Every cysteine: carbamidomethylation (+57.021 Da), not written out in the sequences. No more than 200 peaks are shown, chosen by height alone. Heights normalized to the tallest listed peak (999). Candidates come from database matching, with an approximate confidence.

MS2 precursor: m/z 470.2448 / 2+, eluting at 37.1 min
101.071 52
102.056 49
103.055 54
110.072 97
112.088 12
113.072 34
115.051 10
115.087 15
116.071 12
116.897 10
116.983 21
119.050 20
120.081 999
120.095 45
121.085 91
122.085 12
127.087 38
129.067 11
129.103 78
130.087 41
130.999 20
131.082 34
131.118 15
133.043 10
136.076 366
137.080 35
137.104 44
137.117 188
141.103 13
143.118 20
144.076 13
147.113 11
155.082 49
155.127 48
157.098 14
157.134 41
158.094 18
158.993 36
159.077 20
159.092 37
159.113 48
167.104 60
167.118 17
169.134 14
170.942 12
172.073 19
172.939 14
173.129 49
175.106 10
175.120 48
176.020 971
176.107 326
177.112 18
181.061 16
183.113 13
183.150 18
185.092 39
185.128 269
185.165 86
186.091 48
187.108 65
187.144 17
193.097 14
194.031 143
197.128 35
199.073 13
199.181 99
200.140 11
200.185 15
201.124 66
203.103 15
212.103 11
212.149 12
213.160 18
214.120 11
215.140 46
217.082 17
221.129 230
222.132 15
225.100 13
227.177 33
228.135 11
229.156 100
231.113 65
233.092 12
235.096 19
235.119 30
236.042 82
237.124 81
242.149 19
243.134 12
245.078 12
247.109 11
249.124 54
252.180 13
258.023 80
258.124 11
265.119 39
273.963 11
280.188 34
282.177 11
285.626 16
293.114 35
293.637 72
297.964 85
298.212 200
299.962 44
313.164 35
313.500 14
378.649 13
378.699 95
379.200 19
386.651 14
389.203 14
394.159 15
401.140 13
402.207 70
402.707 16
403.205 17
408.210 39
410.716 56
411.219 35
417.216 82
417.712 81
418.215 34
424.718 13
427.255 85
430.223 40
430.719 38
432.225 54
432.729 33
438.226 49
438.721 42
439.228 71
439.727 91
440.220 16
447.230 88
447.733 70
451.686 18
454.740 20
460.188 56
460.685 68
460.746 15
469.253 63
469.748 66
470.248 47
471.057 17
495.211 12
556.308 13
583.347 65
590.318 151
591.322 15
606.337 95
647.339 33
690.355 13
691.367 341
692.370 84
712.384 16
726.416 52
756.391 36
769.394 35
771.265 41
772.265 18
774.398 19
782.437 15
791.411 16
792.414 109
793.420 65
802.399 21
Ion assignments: 120.081 -> imm(F); 136.076 -> imm(Y); 691.367 -> y5; 185.128 -> y1; 221.129 -> a2; 298.212 -> y2; 590.318 -> y4; 792.414 -> y6; 121.085 -> imm(F) M+1; 427.255 -> y3; 692.370 -> y5 M+1; 793.420 -> y6 M+1; 231.113 -> b2-H2O; 249.124 -> b2; 102.056 -> imm(E); 470.248 -> precursor²⁺; 137.080 -> imm(Y) M+1; 774.398 -> y6-H2O; 167.118 -> y1-H2O; 591.322 -> y4 M+1; 394.159 -> internal TYE; 222.132 -> a2 M+1; 495.211 -> internal TTYE
Ranked matches:
#1 FTTYEIR[Label:13C(6)15N(4)]	0.99
PTMs: a heavy SILAC label on R7
Precursor error: +1.4 ppm
Explained intensity: 34%
Bonds covered: 6 of 6
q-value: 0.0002

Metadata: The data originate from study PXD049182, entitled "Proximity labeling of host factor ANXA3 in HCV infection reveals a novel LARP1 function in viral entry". Experimental condition: organism: Homo sapiens; hepatitis C virus; strain: Huh7.5; material: cell lysate streptavidin pull-down; extract: biotinylated proteins, streptavidin enrichment, in-gel trypsin digest. Proteins were digested with trypsin. MS instrument: Q Exactive | fragmentation: HCD.